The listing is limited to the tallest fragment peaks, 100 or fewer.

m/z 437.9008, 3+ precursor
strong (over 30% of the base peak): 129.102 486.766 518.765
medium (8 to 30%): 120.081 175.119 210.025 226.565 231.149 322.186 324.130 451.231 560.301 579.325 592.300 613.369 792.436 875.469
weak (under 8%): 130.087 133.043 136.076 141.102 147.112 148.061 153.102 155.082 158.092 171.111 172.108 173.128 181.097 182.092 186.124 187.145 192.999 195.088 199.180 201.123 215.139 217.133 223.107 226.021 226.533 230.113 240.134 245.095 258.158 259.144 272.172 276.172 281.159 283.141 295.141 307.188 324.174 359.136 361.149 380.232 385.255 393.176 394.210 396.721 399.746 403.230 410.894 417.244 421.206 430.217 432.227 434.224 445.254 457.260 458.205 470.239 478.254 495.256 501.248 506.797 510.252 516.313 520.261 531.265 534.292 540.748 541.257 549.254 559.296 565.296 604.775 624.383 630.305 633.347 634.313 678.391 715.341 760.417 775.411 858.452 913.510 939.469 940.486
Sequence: KFPM(ox)NVKEFR
Reliability: 0.99
Modified residues: oxidation on M4
Calculated mass: 1310.6805 Da
Mass error: +0.0 ppm
Protein's organism: Fervidobacterium changbaicum
Peak identities: 518.77 y8^2+; 486.77 y8-CH4SO^2+; 579.33 y4; 322.19 y2; 792.44 y6; 175.12 y1; 120.08 immonium F; 560.30 y9-CH4SO^2+; 451.23 y3; 875.47 y7-CH4SO; 592.30 y9^2+; 470.24 y7^2+; 678.39 y5; 359.14 internal PM(ox)N; 939.47 y7; 259.14 b2-NH3; 775.41 y6-NH3; 258.16 b2-H2O; 276.17 b2; 510.25 y8-NH3^2+; 158.09 y1-NH3; 458.21 internal PM(ox)NV; 432.23 prec-NH3^3+; 281.16 y4-H2O^2+; 396.72 y6^2+; 715.34 internal PM(ox)NVKE; 520.26 b4

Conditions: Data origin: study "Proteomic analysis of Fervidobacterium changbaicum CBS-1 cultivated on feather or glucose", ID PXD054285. Organism(s): Fervidobacterium changbaicum. Comparative shotgun proteomics of the thermophilic bacterium Fervidobacterium changbaicum CBS-1 grown anaerobically on chicken feather or glucose as sole carbon source. Cellular proteome and exoproteome were analysed to find enzymes involved in feather keratin degradation. Proteolysis: trypsin. Note that the instrument was Orbitrap Exploris 480.